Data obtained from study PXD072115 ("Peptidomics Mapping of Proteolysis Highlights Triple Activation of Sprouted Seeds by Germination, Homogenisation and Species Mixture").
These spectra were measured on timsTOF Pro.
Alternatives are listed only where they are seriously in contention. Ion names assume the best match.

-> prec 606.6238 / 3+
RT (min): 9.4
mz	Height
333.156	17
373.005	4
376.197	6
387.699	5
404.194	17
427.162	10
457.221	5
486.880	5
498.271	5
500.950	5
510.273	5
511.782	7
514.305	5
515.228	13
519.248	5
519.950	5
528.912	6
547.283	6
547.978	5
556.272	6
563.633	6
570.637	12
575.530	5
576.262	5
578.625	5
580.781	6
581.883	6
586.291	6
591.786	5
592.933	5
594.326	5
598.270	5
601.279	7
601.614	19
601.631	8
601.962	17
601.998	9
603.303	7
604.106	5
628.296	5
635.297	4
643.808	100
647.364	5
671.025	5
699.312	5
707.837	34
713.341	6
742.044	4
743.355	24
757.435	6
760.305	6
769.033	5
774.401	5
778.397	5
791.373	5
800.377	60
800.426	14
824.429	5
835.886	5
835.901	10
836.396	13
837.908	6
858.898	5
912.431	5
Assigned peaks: b3 = 333.156, a4 = 376.197, b4 = 404.194, b5-NH3 = 515.228, y4 = 519.248, y10-NH3 2+ = 635.297, y10 2+ = 643.808, y11 2+ = 707.837, y12 2+ = 743.355, y6-NH3 = 760.305, y13-H2O 2+ = 791.373, y13 2+ = 800.377, y14 2+ = 835.901, y14 2+ M+1 = 836.396
Proposed sequence: FANAQPQQREEESQR, probability 90%
Precursor error: +2.4 ppm; Explained intensity: 50%; Bonds covered: 6 of 14; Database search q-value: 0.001; Protein's organism: Cicer arietinum